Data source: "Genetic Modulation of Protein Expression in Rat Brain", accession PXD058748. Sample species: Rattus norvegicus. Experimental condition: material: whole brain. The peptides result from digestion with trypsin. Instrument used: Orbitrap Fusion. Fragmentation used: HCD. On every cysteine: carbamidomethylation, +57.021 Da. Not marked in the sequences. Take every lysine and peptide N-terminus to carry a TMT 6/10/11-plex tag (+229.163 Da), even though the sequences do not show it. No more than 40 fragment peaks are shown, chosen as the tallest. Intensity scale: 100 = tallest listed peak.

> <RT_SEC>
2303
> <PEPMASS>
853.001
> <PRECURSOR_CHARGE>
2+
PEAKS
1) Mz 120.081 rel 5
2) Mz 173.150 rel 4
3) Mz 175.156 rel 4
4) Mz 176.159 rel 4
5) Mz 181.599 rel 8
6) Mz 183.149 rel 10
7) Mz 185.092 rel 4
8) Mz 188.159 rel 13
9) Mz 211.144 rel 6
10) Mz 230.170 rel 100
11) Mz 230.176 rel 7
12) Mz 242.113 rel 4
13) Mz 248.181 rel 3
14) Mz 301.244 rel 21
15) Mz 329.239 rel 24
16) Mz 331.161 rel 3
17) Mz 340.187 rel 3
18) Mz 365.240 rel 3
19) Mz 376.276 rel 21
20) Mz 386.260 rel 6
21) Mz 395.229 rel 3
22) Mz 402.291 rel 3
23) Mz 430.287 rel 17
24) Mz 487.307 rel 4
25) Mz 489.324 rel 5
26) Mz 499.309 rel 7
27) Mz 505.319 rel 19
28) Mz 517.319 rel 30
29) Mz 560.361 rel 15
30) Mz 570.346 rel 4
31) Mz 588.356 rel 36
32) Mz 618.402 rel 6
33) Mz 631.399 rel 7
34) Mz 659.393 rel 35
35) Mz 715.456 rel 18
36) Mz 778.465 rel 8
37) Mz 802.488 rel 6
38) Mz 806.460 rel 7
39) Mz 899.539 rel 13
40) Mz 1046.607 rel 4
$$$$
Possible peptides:
1. VTSAAFPSPIEK, very strong
Modified residues: only the fixed ones | Molecular formula: C73[13C]8H131N15[15N]2O22 | Calculated monoisotopic mass: 1703.9864 Da | Backbone bonds with an ion: 11 of 11 | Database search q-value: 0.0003 | Measured neutral mass: 1703.987 Da | Stretches of unproven order: none
Marked peaks: cleaved tag = 230.170, b4 = 588.356, b5 = 659.393, b3 = 517.319, b1 = 329.239, y1 = 376.276, a1 = 301.244, y2 = 505.319, y4 = 715.456, b2 = 430.287, a4 = 560.361, y6 = 899.539, int PI-CO = 183.149, a6 = 778.465, a5 = 631.399, b3-H2O = 499.309, b6 = 806.460, y5 = 802.488, int PI = 211.144, y3 = 618.402, a3 = 489.324, F immonium = 120.081, y7 = 1046.607, int PS = 185.092, y2-H2O = 487.307, b4-H2O = 570.346, a2 = 402.291, int PIE = 340.187, int TSAA = 331.161, int PSPI = 395.229